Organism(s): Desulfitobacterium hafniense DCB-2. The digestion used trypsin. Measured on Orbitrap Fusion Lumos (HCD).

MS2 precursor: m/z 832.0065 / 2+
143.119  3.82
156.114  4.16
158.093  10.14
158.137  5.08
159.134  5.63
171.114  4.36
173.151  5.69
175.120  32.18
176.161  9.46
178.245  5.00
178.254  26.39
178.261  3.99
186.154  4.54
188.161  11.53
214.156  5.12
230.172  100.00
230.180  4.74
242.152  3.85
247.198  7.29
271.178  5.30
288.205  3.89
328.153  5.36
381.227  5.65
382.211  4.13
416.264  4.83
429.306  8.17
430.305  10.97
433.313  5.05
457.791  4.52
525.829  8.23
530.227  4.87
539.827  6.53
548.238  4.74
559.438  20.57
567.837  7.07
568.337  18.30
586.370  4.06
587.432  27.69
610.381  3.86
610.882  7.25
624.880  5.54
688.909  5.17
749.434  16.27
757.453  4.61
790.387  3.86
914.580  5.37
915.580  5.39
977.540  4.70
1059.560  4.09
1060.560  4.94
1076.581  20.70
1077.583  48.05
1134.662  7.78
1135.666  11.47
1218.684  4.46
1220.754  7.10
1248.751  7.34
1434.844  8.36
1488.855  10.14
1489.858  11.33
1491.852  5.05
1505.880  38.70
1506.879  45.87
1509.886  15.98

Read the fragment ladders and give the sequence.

The precursor is at m/z 832.0065, its charge is 2+, and its neutral mass is 1661.998 Da.

The y-ion series, read from the C-terminus, with a start of 19.018 (water plus a proton):
y1 175.120: +156.102 = R
y2 288.205: +113.085 = L/I
y3 416.264: +128.059 = Q
y5 586.370: +170.106 = a mass that would fit A + V, or G + L/I
y6 749.434: +163.064 = Y
y ion 1076.581: +327.147 = a stretch of undetermined residues
Remaining mass between the last y ion and MH+: 586.42 = K(+229.16) with the terminal +229.16

Here is the b series, read from the N-terminus and starting from a proton (1.007):
b1 587.432: +586.425 = K(+229.16) with the terminal +229.16
b ion 914.580: +327.148 = a stretch of undetermined residues
b ion 1134.662: +220.082 = a mass that would fit G + Y

Between the cleavages of b 1134.662 and y 586.370, by the precursor mass: 57.02 = G
Between the cleavages of b 1134.662 and y 416.264, by the precursor mass: 113.09 = L/I

Partial sequence: (tmt)-K(tmt)(327.148 Da)YGLQLR. Mass does not tell L from I, so L stands for either.

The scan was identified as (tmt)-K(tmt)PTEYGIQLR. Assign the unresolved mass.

PTE accounts for the 327.148 gap (calc. 327.143).
Whole peptide: calculated 1661.987 Da, measured 1661.998.

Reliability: 0.99
Peak labels:
158.093: y1-NH3
175.120: y1
230.172: intact tag
271.178: y2-NH3
288.205: y2
328.153: int(PTE)
416.264: y3
548.238: int(PTEYG)
559.438: a1
567.837: b6²⁺
586.370: y5
587.432: b1
749.434: y6
914.580: b4
915.580: b4+i
1059.560: y9-NH3
1060.560: y9-NH3+i
1076.581: y9
1134.662: b6